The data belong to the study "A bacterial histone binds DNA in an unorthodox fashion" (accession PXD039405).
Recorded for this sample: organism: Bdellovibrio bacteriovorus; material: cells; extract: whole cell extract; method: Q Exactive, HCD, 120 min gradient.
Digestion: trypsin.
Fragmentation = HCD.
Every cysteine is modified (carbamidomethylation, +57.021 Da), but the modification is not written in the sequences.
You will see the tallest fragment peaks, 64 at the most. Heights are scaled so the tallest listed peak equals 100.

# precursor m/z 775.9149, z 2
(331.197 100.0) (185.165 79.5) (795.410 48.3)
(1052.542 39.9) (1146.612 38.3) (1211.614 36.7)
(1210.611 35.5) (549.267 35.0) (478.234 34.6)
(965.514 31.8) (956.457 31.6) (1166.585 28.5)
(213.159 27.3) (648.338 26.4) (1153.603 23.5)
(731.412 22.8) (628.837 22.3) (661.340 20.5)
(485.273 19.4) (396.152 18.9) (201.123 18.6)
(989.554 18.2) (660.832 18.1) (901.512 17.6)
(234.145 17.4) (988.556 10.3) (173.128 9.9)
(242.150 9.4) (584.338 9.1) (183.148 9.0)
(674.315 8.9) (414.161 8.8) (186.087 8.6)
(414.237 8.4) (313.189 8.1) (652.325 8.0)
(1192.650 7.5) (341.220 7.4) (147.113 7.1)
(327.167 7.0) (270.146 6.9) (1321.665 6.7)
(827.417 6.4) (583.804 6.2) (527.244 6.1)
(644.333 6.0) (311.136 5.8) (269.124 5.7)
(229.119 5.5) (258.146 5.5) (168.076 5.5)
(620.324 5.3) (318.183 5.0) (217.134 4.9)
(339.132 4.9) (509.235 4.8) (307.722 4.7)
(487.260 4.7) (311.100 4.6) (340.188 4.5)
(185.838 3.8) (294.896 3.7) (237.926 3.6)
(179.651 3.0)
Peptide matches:
  VIQGTSGLFVAM(ox)PSK, almost certain
Modifications: oxidation on M12
Elemental formula: C69H115N17O21S
Monoisotopic mass: 1549.8174 Da
Precursor mass error: -1.4 ppm
Share of listed intensity explained: 70%
Species: Bdellovibrio bacteriovorus
Measured neutral mass: 1549.815 Da
Order taken from the database: V1-I2, G7-L8
Fragment matches:
(331.197 100.0)[y3] (185.165 79.5)[a2] (795.410 48.3)[y7]
(1052.542 39.9)[y10] (1146.612 38.3)[y12-64] (1211.614 36.7)[y12 iso1]
(1210.611 35.5)[y12] (549.267 35.0)[y5] (478.234 34.6)[y4]
(965.514 31.8)[y9] (956.457 31.6)[unknown] (1166.585 28.5)[unknown]
(213.159 27.3)[b2] (648.338 26.4)[y6] (1153.603 23.5)[y11]
(731.412 22.8)[y7-64] (628.837 22.3)[unknown] (661.340 20.5)[y13-18(2+) iso1]
(485.273 19.4)[y5-64] (396.152 18.9)[unknown] (201.123 18.6)[unknown]
(989.554 18.2)[unknown] (660.832 18.1)[y13-18(2+)] (901.512 17.6)[y9-64]
(234.145 17.4)[y2] (988.556 10.3)[unknown] (173.128 9.9)[unknown]
(242.150 9.4)[int(IQ)] (584.338 9.1)[y6-64] (183.148 9.0)[unknown]
(674.315 8.9)[unknown] (414.161 8.8)[unknown] (186.087 8.6)[int(QG)]
(414.237 8.4)[y4-64] (313.189 8.1)[y3-18] (652.325 8.0)[unknown]
(1192.650 7.5)[unknown] (341.220 7.4)[b3] (147.113 7.1)[y1]
(327.167 7.0)[unknown] (270.146 6.9)[unknown] (1321.665 6.7)[unknown]
(827.417 6.4)[unknown] (583.804 6.2)[unknown] (527.244 6.1)[unknown]
(644.333 6.0)[unknown] (311.136 5.8)[unknown] (269.124 5.7)[unknown]
(229.119 5.5)[unknown] (258.146 5.5)[int(SGL)] (168.076 5.5)[unknown]
(620.324 5.3)[unknown] (318.183 5.0)[int(GLF)] (217.134 4.9)[unknown]
(339.132 4.9)[unknown] (509.235 4.8)[unknown] (307.722 4.7)[unknown]
(487.260 4.7)[unknown] (311.100 4.6)[unknown] (340.188 4.5)[unknown]
(185.838 3.8)[unknown] (294.896 3.7)[unknown] (237.926 3.6)[unknown]
(179.651 3.0)[unknown]